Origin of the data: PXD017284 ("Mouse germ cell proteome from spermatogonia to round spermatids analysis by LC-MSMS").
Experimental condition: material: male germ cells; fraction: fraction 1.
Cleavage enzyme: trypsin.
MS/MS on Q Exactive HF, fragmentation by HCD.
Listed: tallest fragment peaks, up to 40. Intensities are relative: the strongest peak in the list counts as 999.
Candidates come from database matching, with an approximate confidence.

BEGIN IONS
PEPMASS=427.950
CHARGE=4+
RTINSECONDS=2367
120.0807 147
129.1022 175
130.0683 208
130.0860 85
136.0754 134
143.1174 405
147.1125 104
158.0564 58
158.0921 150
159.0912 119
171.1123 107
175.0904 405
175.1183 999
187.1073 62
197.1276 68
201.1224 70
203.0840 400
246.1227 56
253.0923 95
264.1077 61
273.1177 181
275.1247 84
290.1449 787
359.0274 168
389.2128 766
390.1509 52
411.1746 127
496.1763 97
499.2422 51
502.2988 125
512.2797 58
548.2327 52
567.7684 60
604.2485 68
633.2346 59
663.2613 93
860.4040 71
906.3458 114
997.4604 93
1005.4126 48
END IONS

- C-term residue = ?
  R = arginine.

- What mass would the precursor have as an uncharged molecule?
  A neutral mass of 1707.771 Da follows from (m/z − 1.00728) × 4.

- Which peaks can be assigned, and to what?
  [(175.1183, "y1"), (290.1449, "y2"), (389.2128, "y3"), (175.0904, "a2"), (143.1174, "int AV-CO"), (203.0840, "b2"), (273.1177, "y2-NH3"), (158.0921, "y1-NH3"), (411.1746, "int SWH"), (502.2988, "y4"), (159.0912, "Imm-W"), (171.1123, "int AV"), (496.1763, "int HDEN"), (253.0923, "int HD"), (997.4604, "y8"), (275.1247, "int HH"), (860.4040, "y7"), (604.2485, "b10(2+)"), (187.1073, "int VS"), (567.7684, "y9(2+)"), (390.1509, "int HHD"), (548.2327, "int SWHH"), (499.2422, "y8(2+)")]

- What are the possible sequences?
  MAVSWHHDENLVDR, secure